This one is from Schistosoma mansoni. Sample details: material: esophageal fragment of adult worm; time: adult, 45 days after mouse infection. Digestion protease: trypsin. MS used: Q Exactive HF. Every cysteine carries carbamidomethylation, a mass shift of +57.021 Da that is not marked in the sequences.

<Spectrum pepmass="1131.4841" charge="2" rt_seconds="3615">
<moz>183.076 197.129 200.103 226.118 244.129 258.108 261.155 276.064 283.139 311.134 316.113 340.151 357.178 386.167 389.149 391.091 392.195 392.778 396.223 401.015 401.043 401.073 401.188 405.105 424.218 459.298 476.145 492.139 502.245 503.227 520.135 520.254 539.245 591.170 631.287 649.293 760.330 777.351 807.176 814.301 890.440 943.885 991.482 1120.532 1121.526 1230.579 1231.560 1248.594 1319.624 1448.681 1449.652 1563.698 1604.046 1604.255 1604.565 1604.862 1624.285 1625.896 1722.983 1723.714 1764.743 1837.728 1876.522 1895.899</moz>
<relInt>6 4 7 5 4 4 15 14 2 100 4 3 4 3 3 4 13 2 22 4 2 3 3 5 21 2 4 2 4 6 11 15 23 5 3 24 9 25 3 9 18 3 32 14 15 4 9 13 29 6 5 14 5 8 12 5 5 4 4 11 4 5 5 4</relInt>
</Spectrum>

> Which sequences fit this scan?
[Gln->pyro-Glu]-QAQIDCDEAQETLQEQMNK [very high]

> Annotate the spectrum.
y2 (261.16) | y3 (392.20) | y4 (520.25) | y5 (649.29) | y6 (777.35) | y7 (890.44) | y8 (991.48) | y9 (1120.53) | y10 (1248.59) | y11 (1319.62) | y12 (1448.68) | y13 (1563.70) | y14 (1723.71) | b2 (183.08) | b3 (311.13) | b4 (424.22) | b5 (539.25) | b7 (814.30) | y2-NH3 (244.13) | y4-H2O (502.25) | y4-NH3 (503.23) | y5-H2O (631.29) | y6-NH3 (760.33) | y10-H2O (1230.58) | y10-NH3 (1231.56) | a3 (283.14) | a4 (396.22) | internal AQ (200.10) | internal QE (258.11) | internal DC (276.06) | internal DEA (316.11) | internal QID (357.18) | internal QEQ (386.17) | internal IDC (389.15) | internal DCD (391.09) | internal CDE (405.11) | internal CDEA (476.15) | internal DCDE (520.14) | y9 13C (1121.53)

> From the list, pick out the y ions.
y2, y3, y4, y5, y6, y7, y8, y9, y10, y11, y12, y13 and y14.

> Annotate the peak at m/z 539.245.
Ion: b5. m/z: 539.245. Corresponds to the first 5 residues (QAQID), charge 1+.

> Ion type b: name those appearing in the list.
b2, b3, b4, b5 and b7.